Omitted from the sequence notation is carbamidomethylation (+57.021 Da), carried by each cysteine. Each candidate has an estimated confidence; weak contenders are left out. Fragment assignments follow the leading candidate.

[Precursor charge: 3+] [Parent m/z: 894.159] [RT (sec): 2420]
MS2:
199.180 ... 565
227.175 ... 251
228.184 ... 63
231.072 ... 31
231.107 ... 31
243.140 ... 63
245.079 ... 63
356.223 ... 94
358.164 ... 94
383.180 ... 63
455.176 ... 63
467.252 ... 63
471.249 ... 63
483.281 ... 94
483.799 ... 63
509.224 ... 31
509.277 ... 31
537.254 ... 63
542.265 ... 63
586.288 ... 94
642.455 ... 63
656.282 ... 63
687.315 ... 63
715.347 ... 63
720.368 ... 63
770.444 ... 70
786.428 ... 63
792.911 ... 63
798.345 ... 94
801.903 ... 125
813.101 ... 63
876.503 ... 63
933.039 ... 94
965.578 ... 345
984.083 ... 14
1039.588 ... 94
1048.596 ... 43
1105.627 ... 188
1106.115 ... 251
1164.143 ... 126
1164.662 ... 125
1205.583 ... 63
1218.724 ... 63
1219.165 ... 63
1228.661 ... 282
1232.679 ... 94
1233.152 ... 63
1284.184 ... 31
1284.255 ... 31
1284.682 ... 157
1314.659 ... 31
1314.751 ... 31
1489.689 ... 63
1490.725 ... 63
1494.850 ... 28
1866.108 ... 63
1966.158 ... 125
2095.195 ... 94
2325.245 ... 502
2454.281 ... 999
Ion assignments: [(965.578, "y(8)"), (876.503, "y(14)++"), (933.039, "y(15)++"), (1966.158, "y(16)"), (2095.195, "y(17)"), (1105.627, "y(18)++"), (2325.245, "y(19)"), (2454.281, "y(20)"), (1284.184, "y(21)++"), (227.175, "b(2)"), (356.223, "b(3)"), (471.249, "b(4)"), (801.903, "b(13)++"), (1039.588, "y(17)-NH3++"), (798.345, "b(7)-H2O"), (792.911, "b(13)-H2O++"), (199.180, "a(2)"), (245.079, "ED internal")]
Candidate peptides:
- LLEDDETLEQFLRLPPEQILLR	good
PTMs: none | Share of listed intensity explained: 56% | Bond coverage: 10 of 21 | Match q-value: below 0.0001 | Residues whose order the peaks leave open: E9-R13, P15-R22

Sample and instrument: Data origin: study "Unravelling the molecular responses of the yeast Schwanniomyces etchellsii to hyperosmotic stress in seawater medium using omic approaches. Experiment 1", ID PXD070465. Sample details: organism: Schwanniomyces etchellsii; strain: CECT 11406; material: yeast cells. Cleaved with trypsin. MS/MS acquired on TripleTOF 6600+.